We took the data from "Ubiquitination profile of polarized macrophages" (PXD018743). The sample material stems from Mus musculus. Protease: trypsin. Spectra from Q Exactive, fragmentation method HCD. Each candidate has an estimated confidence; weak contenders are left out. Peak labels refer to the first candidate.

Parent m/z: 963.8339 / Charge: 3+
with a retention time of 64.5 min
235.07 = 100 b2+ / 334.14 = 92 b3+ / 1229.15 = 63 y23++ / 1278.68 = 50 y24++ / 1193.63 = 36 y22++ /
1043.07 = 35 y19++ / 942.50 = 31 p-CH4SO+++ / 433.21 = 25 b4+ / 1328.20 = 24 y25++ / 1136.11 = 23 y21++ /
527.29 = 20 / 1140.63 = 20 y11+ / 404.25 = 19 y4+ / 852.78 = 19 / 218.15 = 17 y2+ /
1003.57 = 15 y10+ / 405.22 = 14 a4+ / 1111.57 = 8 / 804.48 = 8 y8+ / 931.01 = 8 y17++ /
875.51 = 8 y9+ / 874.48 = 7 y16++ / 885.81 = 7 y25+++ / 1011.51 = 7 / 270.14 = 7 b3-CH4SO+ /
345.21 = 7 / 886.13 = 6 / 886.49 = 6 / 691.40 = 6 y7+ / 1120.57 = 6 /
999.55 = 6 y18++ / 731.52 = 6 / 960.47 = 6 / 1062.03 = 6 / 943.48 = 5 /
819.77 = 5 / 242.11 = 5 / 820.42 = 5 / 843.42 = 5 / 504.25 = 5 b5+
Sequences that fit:
1. SM(+15.99)VVADSVSHITQHLQHQALSSISVAK - secure, 99%
Monoisotopic mass: 2888.4814 Da; Precursor error: -0.5 ppm; Intensity explained: 84%; Bonds covered: 16 of 26; Protein match: WASH complex subunit 4 (Washc4, Q3UMB9); Residues: 494-520; Species: Mus musculus